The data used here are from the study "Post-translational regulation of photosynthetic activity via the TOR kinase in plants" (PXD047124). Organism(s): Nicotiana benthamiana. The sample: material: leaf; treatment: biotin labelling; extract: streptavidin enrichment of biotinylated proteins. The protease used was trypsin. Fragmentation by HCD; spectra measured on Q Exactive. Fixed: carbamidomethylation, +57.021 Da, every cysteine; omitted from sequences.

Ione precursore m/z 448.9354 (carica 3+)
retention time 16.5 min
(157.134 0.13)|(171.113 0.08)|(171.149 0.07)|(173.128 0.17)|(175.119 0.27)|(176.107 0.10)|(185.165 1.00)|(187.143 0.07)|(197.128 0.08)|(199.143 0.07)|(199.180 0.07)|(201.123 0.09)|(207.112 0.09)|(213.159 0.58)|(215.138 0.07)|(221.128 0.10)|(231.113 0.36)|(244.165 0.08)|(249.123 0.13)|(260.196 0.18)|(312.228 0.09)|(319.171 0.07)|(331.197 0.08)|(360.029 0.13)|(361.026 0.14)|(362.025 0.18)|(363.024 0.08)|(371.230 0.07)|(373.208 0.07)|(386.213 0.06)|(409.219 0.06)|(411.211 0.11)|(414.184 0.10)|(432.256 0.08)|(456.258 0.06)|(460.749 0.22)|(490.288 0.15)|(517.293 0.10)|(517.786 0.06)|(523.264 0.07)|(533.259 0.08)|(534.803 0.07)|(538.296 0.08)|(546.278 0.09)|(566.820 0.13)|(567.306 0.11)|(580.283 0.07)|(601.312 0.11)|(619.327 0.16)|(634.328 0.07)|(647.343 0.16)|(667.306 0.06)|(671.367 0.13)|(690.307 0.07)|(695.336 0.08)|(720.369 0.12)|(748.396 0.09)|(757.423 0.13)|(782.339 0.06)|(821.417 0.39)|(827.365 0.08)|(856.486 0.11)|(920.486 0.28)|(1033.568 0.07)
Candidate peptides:
* LVVLVTNM[Oxidation]KPSK, firm
PTMs: oxidation on M8 | Molecular formula: C60H109N15O17S | Calculated mass: 1343.7847 Da | Mass error: -0.2 ppm | Intensity explained: 40% | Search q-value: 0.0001 | Order taken from the database: L1-V2, N7-K9, P10-K12
Explained peaks:
- y3, 331.20
- y6, 720.37
- y7, 821.42
- y7^2, 411.21
- y8, 920.49
- y8^2, 460.75
- y9, 1033.57
- y9^2, 517.29
- y10^2, 566.82
- b2, 213.16
- b3, 312.23
- y7-CH4SO, 757.42
- y8-CH4SO, 856.49
- a2, 185.17